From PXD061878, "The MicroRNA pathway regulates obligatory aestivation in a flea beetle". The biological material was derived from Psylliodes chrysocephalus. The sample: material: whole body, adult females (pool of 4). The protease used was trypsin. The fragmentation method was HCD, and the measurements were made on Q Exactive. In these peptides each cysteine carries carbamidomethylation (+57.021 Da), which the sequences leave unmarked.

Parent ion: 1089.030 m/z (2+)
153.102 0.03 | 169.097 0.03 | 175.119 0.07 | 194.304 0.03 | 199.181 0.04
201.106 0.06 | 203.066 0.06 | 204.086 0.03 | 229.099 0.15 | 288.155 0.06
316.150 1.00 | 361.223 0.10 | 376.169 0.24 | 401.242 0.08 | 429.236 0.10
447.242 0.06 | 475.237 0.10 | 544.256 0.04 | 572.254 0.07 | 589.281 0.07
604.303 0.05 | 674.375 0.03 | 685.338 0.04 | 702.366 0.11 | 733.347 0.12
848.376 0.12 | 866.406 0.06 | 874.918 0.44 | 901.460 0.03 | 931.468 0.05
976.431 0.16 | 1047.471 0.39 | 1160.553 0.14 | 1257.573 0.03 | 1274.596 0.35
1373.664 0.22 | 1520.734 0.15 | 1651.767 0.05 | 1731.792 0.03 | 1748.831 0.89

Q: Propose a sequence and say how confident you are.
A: SDLIPMFVNLAQDEQDSVR (prob. 0.99)

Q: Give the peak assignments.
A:
175.119 → y(1)
201.106 → int(PM-CO)
203.066 → b(2)
229.099 → int(PM)
288.155 → a(3)
316.150 → b(3)
361.223 → y(3)
376.169 → int(PMF)
401.242 → a(4)
429.236 → b(4)
475.237 → int(PMFV)
589.281 → int(PMFVN)
604.303 → y(5)
702.366 → int(PMFVNL)
733.347 → y(6)
848.376 → y(7)
866.406 → y(15)-NH3++
874.918 → y(15)++
931.468 → y(16)++
976.431 → y(8)
1047.471 → y(9)
1160.553 → y(10)
1257.573 → y(11)-NH3
1274.596 → y(11)
1373.664 → y(12)
1520.734 → y(13)
1651.767 → y(14)
1731.792 → y(15)-NH3
1748.831 → y(15)

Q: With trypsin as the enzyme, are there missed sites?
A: No missed cleavages.

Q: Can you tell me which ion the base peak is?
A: The ion b(3) gives the peak at m/z 316.150; it corresponds to the first 3 residues (SDL), charge 1+.